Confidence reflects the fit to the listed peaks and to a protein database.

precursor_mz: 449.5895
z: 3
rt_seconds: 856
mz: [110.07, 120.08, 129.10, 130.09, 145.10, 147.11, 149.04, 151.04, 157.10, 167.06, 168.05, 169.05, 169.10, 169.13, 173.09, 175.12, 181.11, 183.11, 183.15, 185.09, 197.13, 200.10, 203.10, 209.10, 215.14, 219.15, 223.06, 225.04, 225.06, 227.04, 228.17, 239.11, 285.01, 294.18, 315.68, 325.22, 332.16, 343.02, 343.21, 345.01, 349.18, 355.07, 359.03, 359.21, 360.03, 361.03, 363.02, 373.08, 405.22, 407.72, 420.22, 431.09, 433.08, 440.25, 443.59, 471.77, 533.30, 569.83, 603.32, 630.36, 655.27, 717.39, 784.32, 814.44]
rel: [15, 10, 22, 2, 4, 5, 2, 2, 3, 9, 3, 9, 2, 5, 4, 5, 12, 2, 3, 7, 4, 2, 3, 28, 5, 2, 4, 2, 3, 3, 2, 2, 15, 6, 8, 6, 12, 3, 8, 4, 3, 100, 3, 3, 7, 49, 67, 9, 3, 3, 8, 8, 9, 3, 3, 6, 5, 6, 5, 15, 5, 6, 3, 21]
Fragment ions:
110.07 → imm H
175.12 → y1
181.11 → a2
209.10 → b2
315.68 → y6(2+)
325.22 → internal PVK
332.16 → y3-NH3
349.18 → y3
359.21 → b7(2+)
405.22 → b4
407.72 → y8(2+)
420.22 → y4
443.59 → precursor-H2O(3+)
471.77 → y9(2+)
533.30 → y5
569.83 → y11(2+)
630.36 → y6
717.39 → y7
Candidate sequences:
- HAPVKPSPLASSR	very high
PTMs: none
Calculated mass: 1345.7466 Da
Bonds covered: 9 of 12
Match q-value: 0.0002
Species: Phaffia rhodozyma

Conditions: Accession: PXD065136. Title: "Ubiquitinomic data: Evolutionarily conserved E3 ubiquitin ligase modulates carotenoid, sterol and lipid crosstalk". Material from Phaffia rhodozyma was analysed. Proteins were extracted from 12 h cultures in urea buffer, alkylated with iodoacetamide, digested with trypsin and desalted on C18. K-ε-GG peptides were enriched by antibody. Analysis used nanoLC C18 on a Q Exactive HF-X in positive mode, DDA top20 with HCD. Recorded for this sample: strain: CBS 6938; genotype: wild type; material: cells; time: 12 h culture; extract: K-ε-GG ubiquitin remnant peptide enrichment. The protease here was trypsin. Which instrument and fragmentation? Q Exactive HF-X and HCD.